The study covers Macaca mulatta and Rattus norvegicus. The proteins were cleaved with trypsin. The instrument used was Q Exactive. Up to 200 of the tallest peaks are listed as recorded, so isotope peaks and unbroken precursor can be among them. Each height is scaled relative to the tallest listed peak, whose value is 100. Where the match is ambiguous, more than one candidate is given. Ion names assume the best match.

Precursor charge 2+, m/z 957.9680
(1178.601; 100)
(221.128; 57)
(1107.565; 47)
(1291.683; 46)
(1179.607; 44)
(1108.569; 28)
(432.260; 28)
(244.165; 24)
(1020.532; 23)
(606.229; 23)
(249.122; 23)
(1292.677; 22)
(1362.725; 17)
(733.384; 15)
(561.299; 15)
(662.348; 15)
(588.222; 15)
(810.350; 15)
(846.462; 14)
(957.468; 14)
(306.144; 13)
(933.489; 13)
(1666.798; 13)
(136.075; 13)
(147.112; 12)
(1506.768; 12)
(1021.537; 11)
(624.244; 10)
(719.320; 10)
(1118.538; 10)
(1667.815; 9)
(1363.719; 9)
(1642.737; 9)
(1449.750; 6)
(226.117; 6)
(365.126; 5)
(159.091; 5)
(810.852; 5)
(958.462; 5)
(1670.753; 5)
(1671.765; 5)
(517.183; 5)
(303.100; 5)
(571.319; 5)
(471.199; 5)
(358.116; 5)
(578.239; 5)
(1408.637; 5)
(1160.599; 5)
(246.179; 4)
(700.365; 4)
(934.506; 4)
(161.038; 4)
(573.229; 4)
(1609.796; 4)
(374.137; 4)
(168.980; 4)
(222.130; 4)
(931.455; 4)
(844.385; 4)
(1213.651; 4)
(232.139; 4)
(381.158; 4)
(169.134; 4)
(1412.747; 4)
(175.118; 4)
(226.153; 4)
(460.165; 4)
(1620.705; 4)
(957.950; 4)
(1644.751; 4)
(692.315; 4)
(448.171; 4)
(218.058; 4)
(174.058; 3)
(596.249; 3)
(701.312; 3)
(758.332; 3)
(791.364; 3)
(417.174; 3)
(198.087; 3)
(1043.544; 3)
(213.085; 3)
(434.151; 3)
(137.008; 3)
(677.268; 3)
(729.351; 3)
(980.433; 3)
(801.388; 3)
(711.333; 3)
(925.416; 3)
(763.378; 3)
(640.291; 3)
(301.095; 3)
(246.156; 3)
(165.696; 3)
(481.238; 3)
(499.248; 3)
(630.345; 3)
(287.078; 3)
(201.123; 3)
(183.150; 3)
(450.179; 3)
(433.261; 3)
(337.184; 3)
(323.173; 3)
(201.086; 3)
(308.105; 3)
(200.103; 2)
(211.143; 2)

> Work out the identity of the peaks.
1178.601: y11 | 221.128: a2 | 1107.565: y10 | 1291.683: y12 | 1179.607: y11 13C | 1108.569: y10 13C | 432.260: y3 | 1020.532: y9 | 606.229: b7-H2O | 249.122: b2 | 1292.677: y12 13C | 1362.725: y13 | 733.384: y6 | 561.299: y4 | 662.348: y5 | 846.462: y7 | 306.144: b3 | 933.489: y8 | 1666.798: y17 | 147.112: y1 | 1506.768: y15 | 1021.537: y9 13C | 624.244: b7 | 719.320: b8-H2O | 1667.815: y17 13C | 1363.719: y13 13C | 1449.750: y14 | 365.126: int. FGCG | 159.091: imm. W | 1160.599: y11-H2O | 246.179: y2 | 161.038: int. GC | 1609.796: y16 | 222.130: a2 13C | 218.058: int. GCG | 596.249: a7 | 417.174: int. TEW | 201.123: int. SL | 433.261: y3 13C | 308.105: int. FGC

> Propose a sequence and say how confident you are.
- TFGCGSAIASSSLATEWVK: near certain

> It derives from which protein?
Iron-sulfur cluster assembly enzyme ISCU (ISCU, A0A1D5RCM1, Macaca mulatta), residues 92 to 110 (other genes whose proteins hold it: 2).

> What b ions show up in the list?
b2, b3 and b7.